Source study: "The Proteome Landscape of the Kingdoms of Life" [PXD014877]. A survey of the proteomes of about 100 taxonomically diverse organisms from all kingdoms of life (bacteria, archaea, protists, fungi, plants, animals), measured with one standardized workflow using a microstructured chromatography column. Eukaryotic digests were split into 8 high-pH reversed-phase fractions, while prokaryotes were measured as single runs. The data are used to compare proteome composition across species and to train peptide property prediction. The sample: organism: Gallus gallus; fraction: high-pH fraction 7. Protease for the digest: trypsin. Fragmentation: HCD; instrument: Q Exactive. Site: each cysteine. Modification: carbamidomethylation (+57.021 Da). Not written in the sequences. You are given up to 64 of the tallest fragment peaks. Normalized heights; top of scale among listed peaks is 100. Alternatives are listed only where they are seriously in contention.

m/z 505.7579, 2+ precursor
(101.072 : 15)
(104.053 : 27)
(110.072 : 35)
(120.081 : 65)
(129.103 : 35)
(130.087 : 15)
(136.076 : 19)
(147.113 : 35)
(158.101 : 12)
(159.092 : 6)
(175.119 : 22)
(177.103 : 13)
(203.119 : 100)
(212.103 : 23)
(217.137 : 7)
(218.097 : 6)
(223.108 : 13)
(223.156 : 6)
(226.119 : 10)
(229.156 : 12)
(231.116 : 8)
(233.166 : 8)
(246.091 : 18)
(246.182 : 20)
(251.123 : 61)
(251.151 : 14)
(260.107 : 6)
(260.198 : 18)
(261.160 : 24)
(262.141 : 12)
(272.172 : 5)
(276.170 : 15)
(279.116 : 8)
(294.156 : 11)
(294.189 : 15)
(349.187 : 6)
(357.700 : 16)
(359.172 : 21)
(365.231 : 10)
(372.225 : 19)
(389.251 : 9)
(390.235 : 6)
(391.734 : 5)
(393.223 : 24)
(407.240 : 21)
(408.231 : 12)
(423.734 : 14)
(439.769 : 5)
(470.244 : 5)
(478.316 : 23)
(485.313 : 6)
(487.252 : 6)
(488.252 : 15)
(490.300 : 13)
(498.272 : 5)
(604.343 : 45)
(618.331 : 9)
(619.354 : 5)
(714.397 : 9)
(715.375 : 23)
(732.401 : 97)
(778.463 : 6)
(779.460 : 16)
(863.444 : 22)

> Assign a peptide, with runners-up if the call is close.
FMQNTLTR
Probability correct: 99%
Runners-up: none

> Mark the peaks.
mz,ion
101.072,imm. Q
104.053,imm. M
120.081,imm. F
175.119,y1
251.123,a2
276.170,y2
279.116,b2
357.700,y6-18^2+
372.225,y3-17
389.251,y3
490.300,y4
604.343,y5
714.397,y6-18
715.375,y6-17
732.401,y6
863.444,y7